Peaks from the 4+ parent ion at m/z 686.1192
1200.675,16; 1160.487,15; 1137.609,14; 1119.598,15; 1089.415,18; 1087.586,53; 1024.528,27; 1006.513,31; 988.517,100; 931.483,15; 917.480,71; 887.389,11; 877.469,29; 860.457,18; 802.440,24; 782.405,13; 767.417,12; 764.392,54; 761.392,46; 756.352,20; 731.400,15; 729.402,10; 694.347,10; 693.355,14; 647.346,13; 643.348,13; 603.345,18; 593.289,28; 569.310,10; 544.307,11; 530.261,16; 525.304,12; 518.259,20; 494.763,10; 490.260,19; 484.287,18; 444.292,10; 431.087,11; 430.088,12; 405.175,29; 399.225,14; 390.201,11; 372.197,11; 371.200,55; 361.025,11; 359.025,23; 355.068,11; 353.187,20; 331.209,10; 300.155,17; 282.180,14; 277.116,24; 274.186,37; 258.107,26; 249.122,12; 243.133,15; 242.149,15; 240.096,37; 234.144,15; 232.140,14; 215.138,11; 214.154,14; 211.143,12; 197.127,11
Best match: EQDKPLALELFEQIVAGVNYIHSK
Reliability: 99%
Mods: none; Elemental formula: C125H197N31O38; Calculated mass: 2740.4436 Da; Precursor mass error: +1.5 ppm; Explained intensity: 66%; Species: Canis lupus; Order not shown by the fragments: E1-Q2, D3-A7, L8-E9, F11-Q13, S23-K24
Fragment assignments:
1200.675,16 y11; 1160.487,15 n/a; 1137.609,14 b10; 1119.598,15 b10-H2O; 1089.415,18 n/a; 1087.586,53 y10; 1024.528,27 b9; 1006.513,31 b9-H2O; 988.517,100 y9; 931.483,15 n/a; 917.480,71 y8; 887.389,11 n/a; 877.469,29 b15^2; 860.457,18 y7; 802.440,24 n/a; 782.405,13 b7; 767.417,12 n/a; 764.392,54 b7-H2O; 761.392,46 y6; 756.352,20 n/a; 731.400,15 n/a; 729.402,10 n/a; 694.347,10 b6-NH3; 693.355,14 b6-H2O; 647.346,13 y5; 643.348,13 n/a; 603.345,18 n/a; 593.289,28 n/a; 569.310,10 b10^2; 544.307,11 n/a; 530.261,16 n/a; 525.304,12 n/a; 518.259,20 internal-LFEQ; 494.763,10 y9^2; 490.260,19 n/a; 484.287,18 y4; 444.292,10 n/a; 431.087,11 n/a; 430.088,12 n/a; 405.175,29 internal-FEQ; 399.225,14 n/a; 390.201,11 internal-ELF; 372.197,11 y6-H2O^2; 371.200,55 y3; 361.025,11 n/a; 359.025,23 n/a; 355.068,11 n/a; 353.187,20 n/a; 331.209,10 n/a; 300.155,17 n/a; 282.180,14 internal-PLA; 277.116,24 internal-FE; 274.186,37 n/a; 258.107,26 b2; 249.122,12 internal-FE-CO; 243.133,15 internal-LE; 242.149,15 internal-QI; 240.096,37 b2-H2O; 234.144,15 y2; 232.140,14 n/a; 215.138,11 internal-LE-CO; 214.154,14 internal-QI-CO; 211.143,12 internal-PL; 197.127,11 n/a

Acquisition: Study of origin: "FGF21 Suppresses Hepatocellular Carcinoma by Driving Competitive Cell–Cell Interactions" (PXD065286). Source organism: Canis lupus familiaris. The sample: strain: MDCK; material: cells; genotype: FLAG-tagged ASK1 stable expression with tetracycline-inducible Scrib shRNA; extract: biotin switch, anti-FLAG immunoprecipitation of ASK1, trypsin digest. Protease: trypsin. Measurements were performed with Q Exactive as the instrument.